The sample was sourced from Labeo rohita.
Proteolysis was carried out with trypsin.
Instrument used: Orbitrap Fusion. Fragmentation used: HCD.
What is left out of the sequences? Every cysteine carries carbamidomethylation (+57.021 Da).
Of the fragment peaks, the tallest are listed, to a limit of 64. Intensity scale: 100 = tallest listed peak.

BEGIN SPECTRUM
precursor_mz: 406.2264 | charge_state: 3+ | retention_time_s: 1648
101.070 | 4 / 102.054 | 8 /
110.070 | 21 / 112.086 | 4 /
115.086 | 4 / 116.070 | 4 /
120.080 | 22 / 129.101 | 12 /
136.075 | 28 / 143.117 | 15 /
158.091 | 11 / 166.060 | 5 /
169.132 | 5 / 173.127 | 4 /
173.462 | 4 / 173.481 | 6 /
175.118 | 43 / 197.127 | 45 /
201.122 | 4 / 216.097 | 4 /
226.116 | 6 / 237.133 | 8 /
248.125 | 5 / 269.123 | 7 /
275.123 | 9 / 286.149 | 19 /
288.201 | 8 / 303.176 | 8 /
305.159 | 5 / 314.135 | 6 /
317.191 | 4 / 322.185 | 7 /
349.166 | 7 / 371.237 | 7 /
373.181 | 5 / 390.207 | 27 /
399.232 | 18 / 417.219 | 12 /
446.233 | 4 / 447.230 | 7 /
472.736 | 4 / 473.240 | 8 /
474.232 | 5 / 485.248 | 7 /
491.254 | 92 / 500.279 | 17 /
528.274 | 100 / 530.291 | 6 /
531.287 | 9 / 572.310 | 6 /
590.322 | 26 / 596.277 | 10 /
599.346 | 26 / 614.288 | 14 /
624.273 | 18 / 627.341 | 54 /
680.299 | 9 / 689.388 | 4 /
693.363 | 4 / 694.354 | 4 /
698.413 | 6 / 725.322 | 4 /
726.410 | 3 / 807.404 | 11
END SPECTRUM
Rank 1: REIEVVTSQR
Posterior probability: 99%
Next best: nothing close
Molecular formula: C50H89N17O18
Calculated mass: 1215.6571 Da
Error: +0.2 ppm
Intensity explained: 59%
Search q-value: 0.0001
Measured neutral mass: 1215.657 Da
Peak identities:
y1 175.118
y2 303.176
y3 390.207
y4 491.254
y5 590.322
y6 689.388
b2 286.149
b3 399.232
b4 528.274
b5 627.341
b6 726.410
y1-NH3 158.091
y3-NH3 373.181
y4-H2O 473.240
y4-NH3 474.232
y5-H2O 572.310
b2-NH3 269.123
a3 371.237
a4 500.279
a5 599.346
a6 698.413
int(VT-CO) 173.127
int(VT) 201.122
int(SQ) 216.097
imm(Q) 101.070
imm(E) 102.054
imm(R-NH3) 112.086